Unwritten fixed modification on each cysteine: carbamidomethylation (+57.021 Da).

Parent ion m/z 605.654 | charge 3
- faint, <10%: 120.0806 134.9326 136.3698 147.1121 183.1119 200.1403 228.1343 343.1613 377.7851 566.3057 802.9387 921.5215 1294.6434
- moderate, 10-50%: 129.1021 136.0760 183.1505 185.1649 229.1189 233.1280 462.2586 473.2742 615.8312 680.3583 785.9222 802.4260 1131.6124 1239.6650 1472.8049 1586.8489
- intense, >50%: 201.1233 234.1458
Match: DLNLEVGEDRLVLDSK
Conf.: almost certain, 99%
Chemical formula: C77H131N21O29 | Monoisotopic mass: 1813.9422 Da | Protein's organism: Trichoplusia ni | Order not fixed by the main ion series: D1-L2, G7-E8, D9-V12, L13-D14
Interpreted peaks:
m/z 147.11: y1 +K
m/z 234.15: y2 +S
m/z 462.26: y4 +LD
m/z 473.27: y8++
m/z 1131.61: y10 +GE
m/z 566.31: y10++
m/z 615.83: y11++ +V
m/z 680.36: y12++ +E
m/z 1472.80: y13 +L
m/z 1586.85: y14 +N
m/z 229.12: b2 +DL
m/z 343.16: b3 +N
m/z 129.10: y1-H2O
m/z 201.12: a2
m/z 200.14: internal-LN-CO
m/z 228.13: internal-LN

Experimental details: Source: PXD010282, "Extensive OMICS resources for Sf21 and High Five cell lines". The study covers Spodoptera frugiperda and Trichoplusia ni. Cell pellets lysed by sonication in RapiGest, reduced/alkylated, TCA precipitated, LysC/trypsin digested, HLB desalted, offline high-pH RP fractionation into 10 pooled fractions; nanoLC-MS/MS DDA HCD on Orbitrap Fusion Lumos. Recorded for this sample: strain: High Five; material: cells; extract: tryptic peptides, high pH reversed-phase prefractionated; method: MaxQuant Andromeda peak list, HCD FTMS. Digestion enzyme: trypsin. Fragment m/z values are singly charged equivalents where a charge could be assigned, and as recorded otherwise.